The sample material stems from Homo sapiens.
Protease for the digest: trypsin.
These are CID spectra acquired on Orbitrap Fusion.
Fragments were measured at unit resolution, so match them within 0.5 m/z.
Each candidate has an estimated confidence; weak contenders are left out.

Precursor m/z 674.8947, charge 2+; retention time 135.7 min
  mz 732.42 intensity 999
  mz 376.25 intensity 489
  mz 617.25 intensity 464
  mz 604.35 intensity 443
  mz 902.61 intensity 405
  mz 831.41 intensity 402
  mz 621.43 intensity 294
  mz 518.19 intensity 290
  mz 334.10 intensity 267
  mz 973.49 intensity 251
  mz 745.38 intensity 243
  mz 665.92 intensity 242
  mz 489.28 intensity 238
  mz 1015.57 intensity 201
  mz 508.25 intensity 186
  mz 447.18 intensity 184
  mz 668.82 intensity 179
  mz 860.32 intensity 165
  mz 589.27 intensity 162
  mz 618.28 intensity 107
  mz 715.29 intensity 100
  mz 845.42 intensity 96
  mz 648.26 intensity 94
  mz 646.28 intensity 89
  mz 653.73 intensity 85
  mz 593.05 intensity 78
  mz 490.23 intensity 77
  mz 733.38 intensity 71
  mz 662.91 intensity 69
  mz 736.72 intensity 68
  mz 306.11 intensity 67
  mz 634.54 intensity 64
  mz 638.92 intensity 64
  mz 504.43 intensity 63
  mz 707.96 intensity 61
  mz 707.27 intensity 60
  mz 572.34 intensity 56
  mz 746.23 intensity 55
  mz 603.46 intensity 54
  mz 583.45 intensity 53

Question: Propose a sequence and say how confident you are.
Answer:
1. FWLAVQDLK(tmt) (confident, 99%)

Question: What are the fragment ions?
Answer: y4 (732.42); y1 (376.25); b5 (617.25); y3 (604.35); y6 (902.61); y5 (831.41); b4 (518.19); b2 (334.10); b8 (973.49); b6 (745.38); parent-H2O++ (665.92); y2 (489.28); y7 (1015.57); y7++ (508.25); b3 (447.18); b7 (860.32); a5 (589.27); b5 isotope (618.28); y4-NH3 (715.29); y4 isotope (733.38); a2 (306.11); b6 isotope (746.23)

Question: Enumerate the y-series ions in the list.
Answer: y1, y2, y3, y4, y5, y6 and y7.

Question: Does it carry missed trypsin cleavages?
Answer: None present.

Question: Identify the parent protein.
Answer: Regulator of G-protein signaling 6 (RGS6, P49758), residues 365 to 373.